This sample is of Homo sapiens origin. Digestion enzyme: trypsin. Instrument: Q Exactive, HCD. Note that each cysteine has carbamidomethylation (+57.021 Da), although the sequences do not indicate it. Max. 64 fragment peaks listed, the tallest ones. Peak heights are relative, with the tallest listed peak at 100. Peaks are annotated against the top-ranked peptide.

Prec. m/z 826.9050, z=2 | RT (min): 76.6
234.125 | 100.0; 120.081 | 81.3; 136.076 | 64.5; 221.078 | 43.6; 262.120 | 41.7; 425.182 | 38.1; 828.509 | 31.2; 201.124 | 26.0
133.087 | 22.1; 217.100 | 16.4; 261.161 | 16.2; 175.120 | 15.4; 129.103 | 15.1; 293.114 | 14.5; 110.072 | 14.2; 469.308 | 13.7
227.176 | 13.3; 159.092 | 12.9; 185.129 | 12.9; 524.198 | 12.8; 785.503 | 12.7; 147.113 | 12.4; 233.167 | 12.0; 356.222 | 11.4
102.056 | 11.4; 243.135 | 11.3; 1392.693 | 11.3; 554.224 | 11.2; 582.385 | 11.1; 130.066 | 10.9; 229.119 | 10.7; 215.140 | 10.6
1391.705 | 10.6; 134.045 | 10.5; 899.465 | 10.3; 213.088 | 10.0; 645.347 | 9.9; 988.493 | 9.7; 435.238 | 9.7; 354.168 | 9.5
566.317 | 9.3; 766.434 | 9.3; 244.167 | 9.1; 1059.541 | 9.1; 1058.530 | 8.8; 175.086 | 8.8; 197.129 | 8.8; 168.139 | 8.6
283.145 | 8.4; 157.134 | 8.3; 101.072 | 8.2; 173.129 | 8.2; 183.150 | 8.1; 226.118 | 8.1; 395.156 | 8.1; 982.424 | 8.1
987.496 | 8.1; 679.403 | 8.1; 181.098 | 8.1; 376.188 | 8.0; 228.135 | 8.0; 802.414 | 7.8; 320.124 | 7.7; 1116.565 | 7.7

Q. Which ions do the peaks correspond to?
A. 134.045: y1+, 221.078: y2+, 802.414: y7+, 899.465: y8+, 262.120: b2+, 425.182: b3+, 554.224: b4+, 234.125: a2+, 157.134: int. AL-CO, 173.129: int. LS-CO, 185.129: int. AL, 201.124: int. LS, 215.140: int. EL-CO, 233.167: int. IF-CO, 243.135: int. EL, 261.161: int. IF, 293.114: int. YE, 435.238: int. LSPH, 102.056: imm(E), 110.072: imm(H), 120.081: imm(F), 136.076: imm(Y)

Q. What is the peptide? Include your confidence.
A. NFYELSPHIFALSD
Confidence: 99%

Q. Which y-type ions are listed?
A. y1, y2, y7 and y8.

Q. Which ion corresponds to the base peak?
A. Assignment for m/z 234.125: a2+, i.e. the first 2 residues (NF), charge 1+, minus CO.